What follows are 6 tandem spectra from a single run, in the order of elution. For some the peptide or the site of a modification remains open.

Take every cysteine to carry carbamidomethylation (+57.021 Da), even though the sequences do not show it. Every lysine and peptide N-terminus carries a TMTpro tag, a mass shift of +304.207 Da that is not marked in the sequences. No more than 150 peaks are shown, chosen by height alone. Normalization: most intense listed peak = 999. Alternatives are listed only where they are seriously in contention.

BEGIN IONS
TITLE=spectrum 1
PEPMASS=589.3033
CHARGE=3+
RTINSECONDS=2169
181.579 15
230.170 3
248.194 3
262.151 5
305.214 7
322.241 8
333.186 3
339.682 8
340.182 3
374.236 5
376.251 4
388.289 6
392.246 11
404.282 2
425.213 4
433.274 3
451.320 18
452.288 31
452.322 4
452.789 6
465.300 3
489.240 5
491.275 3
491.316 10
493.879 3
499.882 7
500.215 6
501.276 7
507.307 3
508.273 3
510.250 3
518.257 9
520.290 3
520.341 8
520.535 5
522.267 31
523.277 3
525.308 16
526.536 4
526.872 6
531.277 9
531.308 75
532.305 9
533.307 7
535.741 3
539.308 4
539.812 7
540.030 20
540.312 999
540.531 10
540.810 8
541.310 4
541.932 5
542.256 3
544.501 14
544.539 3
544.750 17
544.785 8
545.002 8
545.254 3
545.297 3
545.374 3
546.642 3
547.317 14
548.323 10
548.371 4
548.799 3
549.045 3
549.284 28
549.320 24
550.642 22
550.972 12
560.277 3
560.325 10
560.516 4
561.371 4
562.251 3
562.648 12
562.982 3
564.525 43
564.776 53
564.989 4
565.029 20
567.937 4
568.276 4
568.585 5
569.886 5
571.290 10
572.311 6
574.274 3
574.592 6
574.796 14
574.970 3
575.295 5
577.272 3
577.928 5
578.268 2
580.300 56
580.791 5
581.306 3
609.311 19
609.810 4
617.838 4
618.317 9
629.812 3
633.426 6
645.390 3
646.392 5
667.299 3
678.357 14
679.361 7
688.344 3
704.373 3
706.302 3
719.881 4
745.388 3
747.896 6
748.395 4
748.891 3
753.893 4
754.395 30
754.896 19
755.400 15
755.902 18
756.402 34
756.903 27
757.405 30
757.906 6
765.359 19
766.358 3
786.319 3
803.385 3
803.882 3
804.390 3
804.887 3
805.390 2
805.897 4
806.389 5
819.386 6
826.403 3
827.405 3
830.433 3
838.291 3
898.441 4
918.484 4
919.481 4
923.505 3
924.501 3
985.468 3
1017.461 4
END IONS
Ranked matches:
1) EDSENRIS[+79.9663]K | 0.90
Calculated monoisotopic mass: 1764.8904 Da
Neutral mass: 1764.888 Da
Stretches of unproven order: E1-D2, S3-E4, N5-R6
Marked peaks: 452.288 is y5-98^2+, 549.284 is b2, 765.359 is b4, 609.311 is y7^2+, 451.320 is y1, 574.796 is b7^2+, 560.325 is y7-98^2+, 531.277 is b2-18, 618.317 is y2, 518.257 is b6^2+, 520.341 is y2-98, 305.214 is whole tag, 501.276 is y5^2+, 633.426 is y3-98, 452.789 is y5-98^2+ isotope, 575.295 is b7^2+ isotope, 452.322 is y1 isotope, 609.810 is y7^2+ isotope, 617.838 is y8-98^2+, 766.358 is b4 isotope

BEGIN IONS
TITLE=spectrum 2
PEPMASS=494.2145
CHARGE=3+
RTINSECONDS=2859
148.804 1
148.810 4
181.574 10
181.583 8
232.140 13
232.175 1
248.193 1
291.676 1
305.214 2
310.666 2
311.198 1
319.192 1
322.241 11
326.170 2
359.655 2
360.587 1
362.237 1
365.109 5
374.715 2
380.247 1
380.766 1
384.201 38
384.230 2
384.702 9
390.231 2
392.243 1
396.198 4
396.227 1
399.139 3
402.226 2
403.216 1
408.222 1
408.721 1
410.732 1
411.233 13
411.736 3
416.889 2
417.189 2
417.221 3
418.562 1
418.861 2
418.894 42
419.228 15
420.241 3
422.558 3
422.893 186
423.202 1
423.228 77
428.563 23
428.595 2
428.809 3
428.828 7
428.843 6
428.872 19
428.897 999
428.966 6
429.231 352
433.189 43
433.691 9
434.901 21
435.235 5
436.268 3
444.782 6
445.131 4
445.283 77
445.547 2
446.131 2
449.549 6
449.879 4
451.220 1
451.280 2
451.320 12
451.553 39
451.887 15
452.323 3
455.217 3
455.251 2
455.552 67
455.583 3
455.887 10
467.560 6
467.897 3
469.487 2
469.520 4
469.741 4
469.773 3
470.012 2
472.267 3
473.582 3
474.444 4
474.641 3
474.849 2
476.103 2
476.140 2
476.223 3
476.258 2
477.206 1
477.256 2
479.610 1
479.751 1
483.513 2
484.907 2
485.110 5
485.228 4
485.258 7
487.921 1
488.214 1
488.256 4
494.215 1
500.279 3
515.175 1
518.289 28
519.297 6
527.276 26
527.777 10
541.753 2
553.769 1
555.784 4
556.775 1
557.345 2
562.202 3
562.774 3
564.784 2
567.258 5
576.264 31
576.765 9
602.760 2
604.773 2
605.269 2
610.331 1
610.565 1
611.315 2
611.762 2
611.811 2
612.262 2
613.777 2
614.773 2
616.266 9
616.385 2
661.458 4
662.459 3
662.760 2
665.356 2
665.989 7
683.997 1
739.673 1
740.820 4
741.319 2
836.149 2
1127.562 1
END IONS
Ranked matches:
1) GSS[+79.9663]FRYS[+79.9663]GR | 0.55
2) GS[+79.9663]SFRYS[+79.9663]GR | 0.30
Localization is not certain.
Neutral mass: 1479.622 Da
Marked peaks (top candidate): 433.189 is y6^2+, 384.201 is y6-98^2+, 576.264 is b7-98^2+, 518.289 is b3-98, 411.233 is b5-98^2+, 232.140 is y2, 576.765 is b7-98^2+ isotope, 433.691 is y6^2+ isotope, 616.266 is b3, 384.702 is y6-98^2+ isotope, 519.297 is b3-98 isotope, 740.820 is parent^2+, 411.736 is b5-98^2+ isotope, 562.202 is y4, 399.139 is y3, 359.655 is y5^2+, 665.356 is b4-98, 310.666 is y5-98^2+, 604.773 is b8-98^2+, 541.753 is b6^2+, 305.214 is whole tag, 741.319 is parent^2+ isotope, 494.215 is parent^3+, 362.237 is b1, 451.220 is b5-18^2+, 488.214 is parent-18^3+

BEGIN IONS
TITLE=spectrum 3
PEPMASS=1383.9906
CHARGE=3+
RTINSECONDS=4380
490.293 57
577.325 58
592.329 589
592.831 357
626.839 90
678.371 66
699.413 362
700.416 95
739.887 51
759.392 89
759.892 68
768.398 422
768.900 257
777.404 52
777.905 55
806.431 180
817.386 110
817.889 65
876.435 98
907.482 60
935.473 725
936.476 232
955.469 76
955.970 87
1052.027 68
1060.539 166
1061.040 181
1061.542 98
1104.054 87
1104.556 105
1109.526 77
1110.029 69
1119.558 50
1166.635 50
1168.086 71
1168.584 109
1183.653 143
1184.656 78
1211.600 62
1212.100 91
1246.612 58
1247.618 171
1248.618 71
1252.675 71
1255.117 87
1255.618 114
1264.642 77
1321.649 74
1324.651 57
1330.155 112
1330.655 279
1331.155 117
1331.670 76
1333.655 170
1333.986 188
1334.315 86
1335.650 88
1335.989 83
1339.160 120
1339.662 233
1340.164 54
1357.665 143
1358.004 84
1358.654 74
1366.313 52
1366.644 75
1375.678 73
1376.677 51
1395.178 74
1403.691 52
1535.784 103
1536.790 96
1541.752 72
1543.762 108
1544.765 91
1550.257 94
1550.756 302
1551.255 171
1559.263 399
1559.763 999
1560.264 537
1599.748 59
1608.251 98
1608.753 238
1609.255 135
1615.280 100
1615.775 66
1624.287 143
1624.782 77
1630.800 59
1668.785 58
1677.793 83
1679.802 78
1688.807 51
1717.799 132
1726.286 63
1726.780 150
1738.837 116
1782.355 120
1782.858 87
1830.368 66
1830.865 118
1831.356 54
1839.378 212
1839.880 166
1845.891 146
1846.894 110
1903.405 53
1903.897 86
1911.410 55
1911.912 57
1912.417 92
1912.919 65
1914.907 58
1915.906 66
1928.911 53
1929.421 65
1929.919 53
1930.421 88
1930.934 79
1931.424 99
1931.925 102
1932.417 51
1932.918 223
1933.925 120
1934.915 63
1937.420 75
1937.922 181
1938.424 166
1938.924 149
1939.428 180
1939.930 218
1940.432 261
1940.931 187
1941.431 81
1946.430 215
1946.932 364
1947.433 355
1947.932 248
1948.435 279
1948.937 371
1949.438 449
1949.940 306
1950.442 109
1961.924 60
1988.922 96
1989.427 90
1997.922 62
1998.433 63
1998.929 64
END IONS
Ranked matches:
1) ANSTQEPSQQPASSGASPLSASEGPES[+79.9663]PGSSRPSVAGLR | 0.99
Calculated monoisotopic mass: 4148.9572 Da
Neutral mass: 4148.950 Da
Stretches of unproven order: A1-N2, P7-S8, P11-A12, S14-A16, P18-E23, G24-S27, P28-R32, P33-R39
Marked peaks: 1559.763 is y33-98^2+ isotope, 935.473 is b6, 592.329 is y12^2+, 1560.264 is y33-98^2+ 2nd isotope, 768.398 is y16-98^2+, 1559.263 is y33-98^2+, 699.413 is y7, 592.831 is y12^2+ isotope, 768.900 is y16-98^2+ isotope, 1608.753 is y33^2+ isotope, 1339.662 is y29-98^2+ isotope, 936.476 is b6 isotope, 1932.918 is b17, 1061.040 is y22-98^2+ isotope, 806.431 is b5, 1247.618 is b9, 1060.539 is y22-98^2+, 1726.780 is b32^2+ isotope, 1845.891 is b16, 1183.653 is y12, 1357.665 is b10-18, 1609.255 is y33^2+ 2nd isotope, 1339.160 is y29-98^2+, 1933.925 is b17 isotope, 1255.618 is y27-98^2+ isotope, 817.386 is y16^2+, 1846.894 is b16 isotope, 1168.584 is y25-98^2+ isotope, 1543.762 is b12, 1104.556 is y23-98^2+ isotope, 1535.784 is y16-98, 1061.542 is y22-98^2+ 2nd isotope, 876.435 is y18-98^2+, 1608.251 is y33^2+, 1536.790 is y16-98 isotope, 700.416 is y7 isotope, 1212.100 is y26-98^2+ isotope, 1544.765 is b12 isotope, 626.839 is y13-98^2+, 955.970 is y20-98^2+ isotope, 1104.054 is y23-98^2+, 1255.117 is y27-98^2+, 1184.656 is y12 isotope, 1109.526 is y22^2+, 955.469 is y20-98^2+, 1375.678 is b10, 1248.618 is b9 isotope, 1168.086 is y25-98^2+, 1252.675 is y13-98, 1110.029 is y22^2+ isotope, 1915.906 is b17-18 isotope, 678.371 is b4, 817.889 is y16^2+ isotope, 1726.286 is b32^2+, 1934.915 is b17 2nd isotope, 1211.600 is y26-98^2+, 907.482 is a6, 1599.748 is y33-17^2+, 1630.800 is b13, 577.325 is b3, 1914.907 is b17-18, 490.293 is b2, 1340.164 is y29-98^2+ 2nd isotope, 1376.677 is b10 isotope, 739.887 is y15-98^2+, 1119.558 is b8, 1166.635 is y12-17

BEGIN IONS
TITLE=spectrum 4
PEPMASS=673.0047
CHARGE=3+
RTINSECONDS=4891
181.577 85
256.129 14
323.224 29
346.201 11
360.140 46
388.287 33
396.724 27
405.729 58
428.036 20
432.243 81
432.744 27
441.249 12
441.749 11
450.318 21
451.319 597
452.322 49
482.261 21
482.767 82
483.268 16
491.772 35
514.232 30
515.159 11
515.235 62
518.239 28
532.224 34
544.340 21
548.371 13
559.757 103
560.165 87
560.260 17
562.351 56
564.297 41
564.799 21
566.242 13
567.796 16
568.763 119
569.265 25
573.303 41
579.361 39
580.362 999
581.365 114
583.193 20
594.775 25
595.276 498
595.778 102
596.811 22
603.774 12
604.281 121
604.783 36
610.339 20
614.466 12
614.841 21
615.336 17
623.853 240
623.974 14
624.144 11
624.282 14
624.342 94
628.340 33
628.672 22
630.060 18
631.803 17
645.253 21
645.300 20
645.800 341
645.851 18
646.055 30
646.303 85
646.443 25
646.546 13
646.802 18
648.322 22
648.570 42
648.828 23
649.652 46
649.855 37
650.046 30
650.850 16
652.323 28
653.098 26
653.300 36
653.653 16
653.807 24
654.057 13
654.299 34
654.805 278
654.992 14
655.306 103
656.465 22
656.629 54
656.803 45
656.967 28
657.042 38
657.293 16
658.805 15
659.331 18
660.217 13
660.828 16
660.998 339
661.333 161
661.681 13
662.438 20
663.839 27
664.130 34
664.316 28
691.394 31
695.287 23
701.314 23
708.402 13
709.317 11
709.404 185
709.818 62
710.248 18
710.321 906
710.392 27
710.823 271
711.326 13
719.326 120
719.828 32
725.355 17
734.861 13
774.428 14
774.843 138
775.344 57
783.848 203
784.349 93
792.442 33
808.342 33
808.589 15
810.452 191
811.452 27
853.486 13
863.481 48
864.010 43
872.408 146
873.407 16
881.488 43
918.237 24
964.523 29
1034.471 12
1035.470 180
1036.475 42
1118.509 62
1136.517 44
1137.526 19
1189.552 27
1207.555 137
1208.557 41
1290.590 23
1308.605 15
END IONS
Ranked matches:
1) GSITEY[+79.9663]TATEEK | 0.90
2) GS[+79.9663]ITEYTATEEK | 0.05
Localization is not certain.
Calculated monoisotopic mass: 2015.9950 Da
Neutral mass: 2015.992 Da
Stretches of unproven order: G1-I3, T4-E5
Marked peaks (top candidate): 580.362 is y2, 451.319 is y1, 810.452 is y4, 709.404 is y3, 1035.470 is b6, 1207.555 is b8, 604.281 is y7-18^2+, 719.326 is y9-18^2+, 581.365 is y2 isotope, 482.767 is y6-18^2+, 432.243 is y5-18^2+, 1118.509 is b7-18, 405.729 is y4^2+, 562.351 is b3, 452.322 is y1 isotope, 863.481 is y5-18, 360.140 is TEE internal, 1136.517 is b7, 881.488 is y5, 1036.475 is b6 isotope, 1208.557 is b8 isotope, 604.783 is y7-18^2+ isotope, 491.772 is y6^2+, 792.442 is b5, 719.828 is y9-18^2+ isotope, 691.394 is y3-18, 964.523 is y6-18, 396.724 is y4-18^2+, 811.452 is y4 isotope, 432.744 is y5-18^2+ isotope, 1189.552 is b8-18, 1290.590 is b9-18, 544.340 is b3-18, 1137.526 is b7 isotope, 483.268 is y6-18^2+ isotope, 1308.605 is b9, 774.428 is b5-18, 441.249 is y5^2+, 346.201 is y3-18^2+, 441.749 is y5^2+ isotope

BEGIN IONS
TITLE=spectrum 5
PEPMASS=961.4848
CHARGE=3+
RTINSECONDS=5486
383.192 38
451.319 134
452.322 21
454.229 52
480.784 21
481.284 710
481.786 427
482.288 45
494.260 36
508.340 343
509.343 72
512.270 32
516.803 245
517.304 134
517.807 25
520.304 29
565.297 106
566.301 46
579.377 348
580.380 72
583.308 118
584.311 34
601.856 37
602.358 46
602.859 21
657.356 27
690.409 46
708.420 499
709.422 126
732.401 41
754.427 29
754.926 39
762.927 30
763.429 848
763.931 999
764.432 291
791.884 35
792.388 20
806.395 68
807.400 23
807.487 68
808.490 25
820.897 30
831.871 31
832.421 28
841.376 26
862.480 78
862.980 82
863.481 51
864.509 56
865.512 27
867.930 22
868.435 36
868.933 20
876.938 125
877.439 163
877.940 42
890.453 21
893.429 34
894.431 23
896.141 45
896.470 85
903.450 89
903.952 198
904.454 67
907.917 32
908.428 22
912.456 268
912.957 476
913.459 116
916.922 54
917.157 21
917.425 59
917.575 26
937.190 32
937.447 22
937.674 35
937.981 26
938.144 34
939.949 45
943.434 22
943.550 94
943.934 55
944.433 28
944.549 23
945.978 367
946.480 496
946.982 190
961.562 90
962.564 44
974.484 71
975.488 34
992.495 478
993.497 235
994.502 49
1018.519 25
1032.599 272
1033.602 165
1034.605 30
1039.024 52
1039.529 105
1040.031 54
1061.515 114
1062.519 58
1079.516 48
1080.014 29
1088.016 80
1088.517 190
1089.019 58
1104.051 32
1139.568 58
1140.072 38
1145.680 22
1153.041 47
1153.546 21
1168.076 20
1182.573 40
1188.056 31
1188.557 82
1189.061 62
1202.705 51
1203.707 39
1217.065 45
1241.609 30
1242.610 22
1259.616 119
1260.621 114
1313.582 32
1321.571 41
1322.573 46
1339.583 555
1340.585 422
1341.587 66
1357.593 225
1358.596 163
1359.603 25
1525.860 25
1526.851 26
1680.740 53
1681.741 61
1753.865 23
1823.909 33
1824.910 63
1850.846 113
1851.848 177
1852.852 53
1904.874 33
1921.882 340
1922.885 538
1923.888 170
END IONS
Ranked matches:
1) SQGGGDSVS[+79.9663]PTPPEGLAPGVEAGK | 0.90
2) SQGGGDSVSPT[+79.9663]PPEGLAPGVEAGK | 0.10
Localization is not certain.
Calculated monoisotopic mass: 2881.4356 Da
Neutral mass: 2881.433 Da
Stretches of unproven order: S1-Q2, G3-D6, P10-T11, P12-E14
Marked peaks (top candidate): 763.931 is y13^2+ isotope, 763.429 is y13^2+, 481.284 is y7^2+, 1339.583 is b11-18, 1922.885 is b17 isotope, 708.420 is y4, 946.480 is y16^2+ isotope, 992.495 is b8, 481.786 is y7^2+ isotope, 1340.585 is b11-18 isotope, 945.978 is y16^2+, 579.377 is y3, 508.340 is y2, 1921.882 is b17, 764.432 is y13^2+ 2nd isotope, 1032.599 is y8, 516.803 is y8^2+, 993.497 is b8 isotope, 1357.593 is b11, 946.982 is y16^2+ 2nd isotope, 1851.848 is b16 isotope, 1923.888 is b17 2nd isotope, 1033.602 is y8 isotope, 1358.596 is b11 isotope, 517.304 is y8^2+ isotope, 451.319 is y1, 709.422 is y4 isotope, 1259.616 is b11-98, 1061.515 is b9-98, 1260.621 is b11-98 isotope, 1850.846 is b16, 565.297 is PPEGLA internal, 1039.529 is y18^2+ isotope, 943.550 is y7-18, 862.980 is y15^2+ isotope, 862.480 is y15^2+, 580.380 is y3 isotope, 509.343 is y2 isotope, 974.484 is b8-18, 807.487 is y5, 806.395 is b6, 1341.587 is b11-18 2nd isotope, 1824.910 is b17-98 isotope, 1681.741 is b14 isotope, 1062.519 is b9-98 isotope, 864.509 is y6, 1040.031 is y18^2+ 2nd isotope, 1852.852 is b16 2nd isotope, 1680.740 is b14, 1039.024 is y18^2+, 454.229 is PGVEA internal, 1202.705 is y10, 863.481 is y15^2+ 2nd isotope, 994.502 is b8 2nd isotope, 566.301 is PPEGLA internal isotope, 602.358 is y10^2+ isotope, 690.409 is y4-18, 482.288 is y7^2+ 2nd isotope, 1203.707 is y10 isotope, 754.926 is y13-18^2+ isotope, 383.192 is PGVE internal, 601.856 is y10^2+, 494.260 is PPEGL internal, 893.429 is b7, 975.488 is b8-18 isotope, 1823.909 is b17-98, 1034.605 is y8 2nd isotope, 754.427 is y13-18^2+, 520.304 is b2, 865.512 is y6 isotope, 1526.851 is y13 isotope, 1359.603 is b11 2nd isotope, 808.490 is y5 isotope, 1525.860 is y13, 517.807 is y8^2+ 2nd isotope, 944.549 is y7-18 isotope, 807.400 is b6 isotope, 894.431 is b7 isotope, 1145.680 is y9, 602.859 is y10^2+ 2nd isotope, 452.322 is y1 isotope

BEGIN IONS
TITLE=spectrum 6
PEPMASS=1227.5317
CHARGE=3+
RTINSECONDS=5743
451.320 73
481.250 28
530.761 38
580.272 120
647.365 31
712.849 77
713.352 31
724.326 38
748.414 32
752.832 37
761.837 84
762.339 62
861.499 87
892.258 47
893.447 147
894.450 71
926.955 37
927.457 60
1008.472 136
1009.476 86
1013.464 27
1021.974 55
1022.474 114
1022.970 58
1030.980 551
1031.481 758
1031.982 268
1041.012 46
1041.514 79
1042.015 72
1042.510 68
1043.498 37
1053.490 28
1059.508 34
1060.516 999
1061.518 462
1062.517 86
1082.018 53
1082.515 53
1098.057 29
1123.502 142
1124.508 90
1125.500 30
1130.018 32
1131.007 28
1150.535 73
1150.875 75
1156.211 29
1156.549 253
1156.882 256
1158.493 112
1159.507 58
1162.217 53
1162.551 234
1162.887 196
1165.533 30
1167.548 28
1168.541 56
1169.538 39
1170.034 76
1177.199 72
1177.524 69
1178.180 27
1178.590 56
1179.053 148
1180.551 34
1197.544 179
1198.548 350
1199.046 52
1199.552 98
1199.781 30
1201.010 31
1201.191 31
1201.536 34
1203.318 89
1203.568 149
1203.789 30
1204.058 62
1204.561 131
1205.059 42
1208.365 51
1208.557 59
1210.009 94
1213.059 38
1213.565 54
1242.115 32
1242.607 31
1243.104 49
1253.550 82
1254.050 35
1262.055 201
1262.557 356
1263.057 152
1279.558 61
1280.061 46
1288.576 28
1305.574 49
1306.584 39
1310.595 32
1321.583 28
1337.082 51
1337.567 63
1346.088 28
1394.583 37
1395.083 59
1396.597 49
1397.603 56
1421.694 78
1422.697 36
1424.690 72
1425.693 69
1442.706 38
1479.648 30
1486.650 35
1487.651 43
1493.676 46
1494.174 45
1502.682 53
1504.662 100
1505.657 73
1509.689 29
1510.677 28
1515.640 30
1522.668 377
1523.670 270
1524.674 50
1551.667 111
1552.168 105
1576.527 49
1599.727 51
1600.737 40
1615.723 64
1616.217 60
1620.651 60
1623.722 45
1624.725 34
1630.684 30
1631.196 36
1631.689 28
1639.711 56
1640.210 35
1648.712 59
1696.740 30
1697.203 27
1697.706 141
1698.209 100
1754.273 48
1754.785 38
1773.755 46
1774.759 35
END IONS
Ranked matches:
1) CDGSPRT[+79.9663]PPST[+79.9663]PPATANLSADDDFQNTDLR | 0.50
2) CDGSPRT[+79.9663]PPS[+79.9663]TPPATANLSADDDFQNTDLR | 0.15
3) CDGS[+79.9663]PRTPPST[+79.9663]PPATANLSADDDFQNTDLR | 0.15
4) CDGS[+79.9663]PRTPPS[+79.9663]TPPATANLSADDDFQNTDLR | 0.05
Localization is not certain.
Neutral mass: 3679.573 Da
Marked peaks (top candidate): 1060.516 is b7-98, 1031.481 is y19^2+ isotope, 1030.980 is y19^2+, 1061.518 is b7-98 isotope, 1522.668 is y27^2+, 1262.557 is y23^2+ isotope, 1031.982 is y19^2+ 2nd isotope, 1262.055 is y23^2+, 1263.057 is y23^2+ 2nd isotope, 893.447 is y7, 1123.502 is y9, 1008.472 is y8, 580.272 is b2, 1022.474 is y19-17^2+, 1158.493 is b7, 1124.508 is y9 isotope, 1062.517 is b7-98 2nd isotope, 1009.476 is y8 isotope, 761.837 is b11-98^2+, 1253.550 is y23-17^2+, 894.450 is y7 isotope, 762.339 is b11-98^2+ isotope, 1279.558 is b21^2+, 1620.651 is b11, 1395.083 is b23^2+ isotope, 1022.970 is y19-17^2+ isotope, 1397.603 is y12 isotope, 1021.974 is y19-18^2+, 1213.565 is y23-98^2+ isotope, 1396.597 is y12, 1280.061 is b21^2+ isotope, 1623.722 is y14, 530.761 is b7-98^2+, 1213.059 is y23-98^2+, 724.326 is b4, 1394.583 is b23^2+, 1631.196 is b27-18^2+ isotope, 1254.050 is y23-17^2+ isotope, 1624.725 is y14 isotope, 1630.684 is b27-18^2+, 1509.689 is y13, 1631.689 is b27-18^2+ 2nd isotope, 1697.203 is b28^2+

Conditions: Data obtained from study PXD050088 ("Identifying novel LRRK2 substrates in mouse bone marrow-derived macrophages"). The sample is from Mus musculus. The study asks how the Parkinson's disease-linked LRRK2 G2019S variant, and a kinase-dead D1994A mutant, change LRRK2 substrate phosphorylation in mouse bone marrow-derived macrophages after lysosomal damage. Wild-type and mutant macrophages, untreated or treated with LLOMe, were compared by TMTpro 16-plex proteomics and phosphoproteomics with four replicates per condition. Cells lysed in urea buffer, reduced, alkylated, digested with LysC and trypsin, TMTpro 16-plex labelled and pooled. Phosphopeptides enriched by sequential metal oxide affinity chromatography (SMOAC), basic reversed-phase fractionated, analysed on an Orbitrap Eclipse with HCD MS2 or SPS MS3. The sample: material: bone marrow-derived macrophages. The digest was prepared with trypsin. These are CID spectra acquired on Orbitrap Eclipse.